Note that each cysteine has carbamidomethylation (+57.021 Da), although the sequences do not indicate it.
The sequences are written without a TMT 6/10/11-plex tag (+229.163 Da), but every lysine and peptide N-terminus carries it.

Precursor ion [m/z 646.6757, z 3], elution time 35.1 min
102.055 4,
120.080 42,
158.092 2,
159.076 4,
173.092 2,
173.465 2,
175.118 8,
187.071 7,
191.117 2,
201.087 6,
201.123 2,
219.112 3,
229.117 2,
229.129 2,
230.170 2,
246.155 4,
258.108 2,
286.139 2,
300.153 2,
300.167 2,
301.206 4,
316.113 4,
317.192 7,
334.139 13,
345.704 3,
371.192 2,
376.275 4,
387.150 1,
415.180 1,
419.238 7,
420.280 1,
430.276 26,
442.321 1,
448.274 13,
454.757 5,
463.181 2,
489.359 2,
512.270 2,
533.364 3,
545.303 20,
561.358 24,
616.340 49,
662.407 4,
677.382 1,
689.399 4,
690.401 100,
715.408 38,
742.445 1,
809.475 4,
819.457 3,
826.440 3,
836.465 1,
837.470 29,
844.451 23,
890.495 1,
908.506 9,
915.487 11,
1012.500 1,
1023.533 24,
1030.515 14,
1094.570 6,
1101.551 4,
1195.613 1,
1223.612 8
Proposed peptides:
* AFIEFADAEVADIAAR | firm
Modified residues: only the fixed ones | Elemental formula: C85[13C]4H137N20[15N]O27 | Monoisotopic mass: 1937.0097 Da | Precursor error: -2.3 ppm | Intensity explained: 94% | Bond coverage: 15 of 15 | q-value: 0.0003 | Taxon: Chaetomium thermophilum | Residues whose order the peaks leave open: none
Explained peaks:
  690.40 b4
  616.34 y6
  120.08 F immonium
  715.41 y7
  837.47 b5
  430.28 y4
  1023.53 b7
  561.36 b3
  844.45 y8
  545.30 y5
  1030.52 y10
  448.27 b2
  334.14 internal FAD
  915.49 y9
  908.51 b6
  175.12 y1
  1223.61 b9
  317.19 y3
  187.07 internal AD
  1094.57 b8
  201.09 internal AE
  246.16 y2
  316.11 internal DAE
  662.41 a4
  159.08 internal AD-CO
  102.06 E immonium
  301.21 b1
  1101.55 y11
  809.48 a5
  826.44 y8-H2O
  819.46 b5-H2O
  219.11 internal FA
  533.36 a3
  286.14 internal VAD
  300.17 y3-NH3
  463.18 internal EFAD
  230.17 tag ion
  201.12 internal EV-CO
  371.19 internal AEVA
  229.13 y2-NH3
  258.11 internal ADA
  300.15 internal AEV
  191.12 internal FA-CO
  229.12 internal EV
  173.09 internal AE-CO
  158.09 y1-NH3
  415.18 internal DAEV
  1012.50 y10-H2O
  387.15 internal ADAE
  1195.61 a9
  890.50 b6-H2O
  420.28 a2

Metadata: The specimen is from Thermochaetoides thermophila. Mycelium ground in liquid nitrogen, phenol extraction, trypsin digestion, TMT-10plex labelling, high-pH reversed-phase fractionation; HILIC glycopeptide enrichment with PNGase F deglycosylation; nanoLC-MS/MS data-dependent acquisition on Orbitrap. Conditions of this sample: strain: CGMCC 3.17990; material: mycelium; medium: CCM medium; time: 3 days growth; temperature: 30, 50 and 55 °C mixed in one TMT set; fraction: 11. The proteins were cleaved with trypsin. The mass spectrometer used was Q Exactive Plus, with HCD as the fragmentation method.